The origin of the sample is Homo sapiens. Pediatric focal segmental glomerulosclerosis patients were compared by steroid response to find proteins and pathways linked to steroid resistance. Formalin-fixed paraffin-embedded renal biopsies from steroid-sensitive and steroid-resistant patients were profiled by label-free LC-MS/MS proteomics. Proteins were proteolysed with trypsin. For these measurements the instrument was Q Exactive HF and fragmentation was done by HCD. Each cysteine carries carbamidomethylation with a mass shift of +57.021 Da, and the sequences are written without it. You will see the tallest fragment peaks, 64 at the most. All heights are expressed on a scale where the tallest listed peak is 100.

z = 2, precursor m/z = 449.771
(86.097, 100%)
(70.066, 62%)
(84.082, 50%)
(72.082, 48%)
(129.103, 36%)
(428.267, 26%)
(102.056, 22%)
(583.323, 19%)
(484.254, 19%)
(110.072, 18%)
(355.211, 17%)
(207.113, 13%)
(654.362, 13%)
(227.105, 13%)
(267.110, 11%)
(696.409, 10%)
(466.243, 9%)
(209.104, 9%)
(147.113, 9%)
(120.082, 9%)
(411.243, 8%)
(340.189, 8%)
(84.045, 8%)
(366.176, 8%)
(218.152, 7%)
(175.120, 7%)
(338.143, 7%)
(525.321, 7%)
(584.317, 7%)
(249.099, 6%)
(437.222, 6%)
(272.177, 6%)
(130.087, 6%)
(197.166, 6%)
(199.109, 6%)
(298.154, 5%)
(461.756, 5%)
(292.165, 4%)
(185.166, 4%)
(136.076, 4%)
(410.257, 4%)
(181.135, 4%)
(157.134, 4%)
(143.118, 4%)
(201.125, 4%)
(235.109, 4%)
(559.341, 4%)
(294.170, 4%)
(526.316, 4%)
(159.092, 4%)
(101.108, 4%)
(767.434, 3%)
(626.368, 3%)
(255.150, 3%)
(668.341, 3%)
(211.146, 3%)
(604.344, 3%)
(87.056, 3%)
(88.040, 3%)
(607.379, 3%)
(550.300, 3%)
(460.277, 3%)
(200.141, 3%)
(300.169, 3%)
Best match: EPLVEALK
Reliability: 50%
Observed mass: 897.527 Da
Annotation:
70.066 → imm P
72.082 → imm V
84.045 → imm E-H2O
84.082 → imm K-NH3
86.097 → imm L/I
101.108 → imm K
102.056 → a1
129.103 → y1-H2O
130.087 → y1-NH3
147.113 → y1
199.109 → a2
227.105 → b2
340.189 → b3
460.277 → y4
559.341 → y5
Apparently also in the isolation window: KWLPELVEHAK (3+, m/z 450.59): y2 218.152, y3 355.211, b3 428.267, y4 484.254, b4 525.321, y5 583.323, b5 654.362, y6 696.409